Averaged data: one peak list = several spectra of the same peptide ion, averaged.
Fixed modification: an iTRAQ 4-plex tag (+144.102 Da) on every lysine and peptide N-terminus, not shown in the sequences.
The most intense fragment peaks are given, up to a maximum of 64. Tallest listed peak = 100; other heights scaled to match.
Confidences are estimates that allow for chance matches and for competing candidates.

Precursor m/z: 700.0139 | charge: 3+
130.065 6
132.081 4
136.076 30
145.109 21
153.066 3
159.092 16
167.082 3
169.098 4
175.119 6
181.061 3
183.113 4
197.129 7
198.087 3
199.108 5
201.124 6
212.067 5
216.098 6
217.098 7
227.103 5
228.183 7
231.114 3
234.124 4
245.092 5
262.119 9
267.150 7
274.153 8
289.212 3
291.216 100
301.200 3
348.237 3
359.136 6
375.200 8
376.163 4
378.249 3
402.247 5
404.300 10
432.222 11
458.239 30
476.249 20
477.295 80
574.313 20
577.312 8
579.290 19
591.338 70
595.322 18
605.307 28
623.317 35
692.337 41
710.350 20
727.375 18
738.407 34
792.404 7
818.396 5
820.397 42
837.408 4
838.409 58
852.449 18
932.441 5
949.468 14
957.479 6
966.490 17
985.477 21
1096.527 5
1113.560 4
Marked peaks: 291.216 -> y1 +K | 477.295 -> y2 +W | 591.338 -> y3 +N | 738.407 -> y4 +F | 852.449 -> y5 +N | 966.490 -> y6 +N | 1113.560 -> y7 +F | 274.153 -> b1 +E | 375.200 -> b2 +T | 476.249 -> b3 +T | 623.317 -> b4 +F | 710.350 -> b5 +S | 838.409 -> b6 +Q | 985.477 -> b7 +F | 574.313 -> y3-NH3 | 949.468 -> y6-NH3 | 1096.527 -> y7-NH3 | 458.239 -> b3-H2O | 605.307 -> b4-H2O | 692.337 -> b5-H2O | 820.397 -> b6-H2O | 595.322 -> a4 | 957.479 -> a7 | 198.087 -> internal SQ-H2O | 216.098 -> internal SQ | 234.124 -> internal FN-CO | 262.119 -> internal FN | 376.163 -> internal FNN | 159.092 -> immonium W | 145.109 -> whole tag
ID: ETTFSQFFNNFNWK (confidence 99%)
Modified residues: only the fixed ones
Monoisotopic mass: 2097.0200 Da
Bonds covered: 13 of 13
Order taken from the database: none

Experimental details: Species sampled: Plasmodium falciparum. How were the ions fragmented? By HCD.